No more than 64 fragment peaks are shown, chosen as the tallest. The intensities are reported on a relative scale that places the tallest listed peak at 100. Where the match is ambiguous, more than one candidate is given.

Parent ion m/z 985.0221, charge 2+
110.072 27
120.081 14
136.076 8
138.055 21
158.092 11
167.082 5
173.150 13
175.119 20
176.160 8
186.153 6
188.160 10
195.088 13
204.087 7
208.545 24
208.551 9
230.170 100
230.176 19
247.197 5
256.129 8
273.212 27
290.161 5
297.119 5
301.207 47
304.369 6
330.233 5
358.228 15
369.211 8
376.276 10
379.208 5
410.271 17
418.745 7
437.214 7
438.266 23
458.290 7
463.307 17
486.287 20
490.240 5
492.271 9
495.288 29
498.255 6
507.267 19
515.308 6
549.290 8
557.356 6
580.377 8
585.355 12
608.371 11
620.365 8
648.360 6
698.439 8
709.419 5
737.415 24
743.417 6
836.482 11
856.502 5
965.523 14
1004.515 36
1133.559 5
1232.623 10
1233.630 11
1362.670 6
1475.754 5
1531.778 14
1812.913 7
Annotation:
175.119,y1
379.208,y3
507.267,y4
1004.515,y9
1133.559,y10
1232.623,y11
1531.778,y14
301.207,b1
438.266,b2
495.288,b3
608.371,b4
737.415,b5
836.482,b6
965.523,b7
158.092,y1-NH3
490.240,y4-NH3
273.212,a1
410.271,a2
580.377,a4
709.419,a5
195.088,internal HG
256.129,internal PSA
369.211,internal PSAL
437.214,internal HGLE
498.255,internal PSALE
110.072,immonium H
120.081,immonium F
230.170,intact tag
1233.630,y11 isotope
Peptide call: [TMT6plex]-AHGLEVEPSALEQGFR - confident, 99%
Molecular formula: C84[13C]4H138N23[15N]O27
Cleavages seen: 10 of 15
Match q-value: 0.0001
Protein match: Haloacid dehalogenase-like hydrolase domain-containing protein 3 (HDHD3, Q9BSH5)
Residues: 35-50
Neutral mass: 1968.030 Da
Order taken from the database: P8-E12, G14-F15

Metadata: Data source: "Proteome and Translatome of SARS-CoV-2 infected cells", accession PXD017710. Material from Homo sapiens was analysed. Sample conditions: run type: fraction series; material: cells; fraction: 3. For digestion, trypsin was used. Spectra were recorded on Q Exactive HF using HCD fragmentation.